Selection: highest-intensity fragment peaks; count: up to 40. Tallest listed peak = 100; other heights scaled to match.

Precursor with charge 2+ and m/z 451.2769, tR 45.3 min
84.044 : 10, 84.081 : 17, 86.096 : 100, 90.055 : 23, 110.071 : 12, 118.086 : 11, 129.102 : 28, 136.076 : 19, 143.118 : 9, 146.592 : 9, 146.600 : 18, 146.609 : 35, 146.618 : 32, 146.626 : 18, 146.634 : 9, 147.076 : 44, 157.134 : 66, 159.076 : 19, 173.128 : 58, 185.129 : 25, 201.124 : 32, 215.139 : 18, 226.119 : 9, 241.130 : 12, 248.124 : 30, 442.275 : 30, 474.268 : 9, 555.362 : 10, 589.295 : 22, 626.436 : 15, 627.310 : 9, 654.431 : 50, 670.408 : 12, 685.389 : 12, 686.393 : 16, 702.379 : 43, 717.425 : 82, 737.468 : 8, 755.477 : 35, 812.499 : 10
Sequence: AITRLVTGA [confident]
Monoisotopic mass: 900.5393 Da
Error: -0.0 ppm
Organism: Homo sapiens
Neutral mass: 900.539 Da
Stretches of unproven order: A1-I2, T3-R4
Fragment assignments: 86.096 = immonium L/I, 717.425 = y7, 157.134 = a2, 173.128 = VT-CO internal, 654.431 = b6, 147.076 = y2, 755.477 = b7, 201.124 = VT internal, 248.124 = y3, 442.275 = b4, 185.129 = b2, 90.055 = y1, 159.076 = TG internal, 215.139 = IT internal, 626.436 = a6, 812.499 = b8, 555.362 = b5, 737.468 = b7-H2O

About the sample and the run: Sample species: Homo sapiens. Sample details: run type: fraction series; strain: SK-N-MC expressing HLA-A*02:01; material: cells; health: Ewing sarcoma; treatment: interferon gamma; dose: 100 IU/mL; time: 24 h; extract: HLA class I peptides (bb7.2 immunoprecipitation); fraction: 5. Peptides analyzed as is, no protease digest. Tandem mass spectra were obtained on Orbitrap Fusion by means of HCD fragmentation.